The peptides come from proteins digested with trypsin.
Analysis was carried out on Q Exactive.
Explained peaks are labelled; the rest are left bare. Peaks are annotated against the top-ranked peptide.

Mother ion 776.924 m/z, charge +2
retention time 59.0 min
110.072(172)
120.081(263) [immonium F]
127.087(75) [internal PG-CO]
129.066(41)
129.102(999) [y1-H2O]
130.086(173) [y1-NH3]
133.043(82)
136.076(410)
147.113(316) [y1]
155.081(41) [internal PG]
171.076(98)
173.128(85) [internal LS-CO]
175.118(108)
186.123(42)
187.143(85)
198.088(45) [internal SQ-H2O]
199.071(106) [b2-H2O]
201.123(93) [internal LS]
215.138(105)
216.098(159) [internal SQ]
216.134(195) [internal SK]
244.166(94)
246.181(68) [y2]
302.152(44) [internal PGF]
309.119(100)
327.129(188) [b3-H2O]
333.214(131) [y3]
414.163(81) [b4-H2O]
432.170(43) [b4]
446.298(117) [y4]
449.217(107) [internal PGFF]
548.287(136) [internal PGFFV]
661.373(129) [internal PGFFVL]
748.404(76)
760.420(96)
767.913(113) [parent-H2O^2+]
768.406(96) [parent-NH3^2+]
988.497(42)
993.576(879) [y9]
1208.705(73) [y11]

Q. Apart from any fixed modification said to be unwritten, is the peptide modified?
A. Modifications to report: none.

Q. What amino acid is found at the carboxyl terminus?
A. The residue is lysine (K).

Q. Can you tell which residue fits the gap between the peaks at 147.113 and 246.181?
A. Subtraction gives 99.068, which matches the residue mass of valine (V) (99.068).

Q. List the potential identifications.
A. ESQSKPGFFVLSVK
How sure: confident

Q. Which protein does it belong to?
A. protein-tyrosine-phosphatase (DPMN_168460, A0A9D4IZN8), residues 93 to 106.

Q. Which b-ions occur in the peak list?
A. b4.